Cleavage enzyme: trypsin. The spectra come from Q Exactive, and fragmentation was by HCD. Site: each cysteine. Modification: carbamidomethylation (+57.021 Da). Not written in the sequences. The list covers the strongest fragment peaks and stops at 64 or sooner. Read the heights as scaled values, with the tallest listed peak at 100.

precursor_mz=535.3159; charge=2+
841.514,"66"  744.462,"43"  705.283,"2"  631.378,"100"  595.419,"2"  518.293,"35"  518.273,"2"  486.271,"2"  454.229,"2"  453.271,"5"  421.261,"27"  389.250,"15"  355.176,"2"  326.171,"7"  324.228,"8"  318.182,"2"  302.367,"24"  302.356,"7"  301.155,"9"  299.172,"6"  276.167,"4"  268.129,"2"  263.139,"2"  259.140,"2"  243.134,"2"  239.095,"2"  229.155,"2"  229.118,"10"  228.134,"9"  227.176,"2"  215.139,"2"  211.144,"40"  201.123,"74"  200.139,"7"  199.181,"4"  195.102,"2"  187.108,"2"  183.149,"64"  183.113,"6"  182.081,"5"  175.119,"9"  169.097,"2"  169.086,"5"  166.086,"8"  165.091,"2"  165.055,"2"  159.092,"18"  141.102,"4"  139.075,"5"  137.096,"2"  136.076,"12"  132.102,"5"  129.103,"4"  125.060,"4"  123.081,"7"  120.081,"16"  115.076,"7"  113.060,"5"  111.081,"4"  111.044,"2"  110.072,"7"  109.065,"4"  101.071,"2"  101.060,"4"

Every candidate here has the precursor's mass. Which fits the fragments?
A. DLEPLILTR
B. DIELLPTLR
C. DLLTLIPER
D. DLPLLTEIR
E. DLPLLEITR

The answer is E, DLPLLEITR. b and y ions matched: 6 for A, 5 for B, 4 for C, 8 for D and 10 for E.

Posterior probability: 99%
Fragment assignments: y(1) at 175.119; y(2) at 276.167; y(3) at 389.250; y(4) at 518.293; y(5) at 631.378; y(6) at 744.462; y(7) at 841.514; y(7)++ at 421.261; b(2) at 229.118; b(3) at 326.171; y(2)-NH3 at 259.140; a(2) at 201.123; internal LP-CO at 183.149; internal LL-CO at 199.181; internal LP at 211.144; internal IT at 215.139; internal LL at 227.176; internal LE at 243.134; internal LPL at 324.228; internal PLLE at 453.271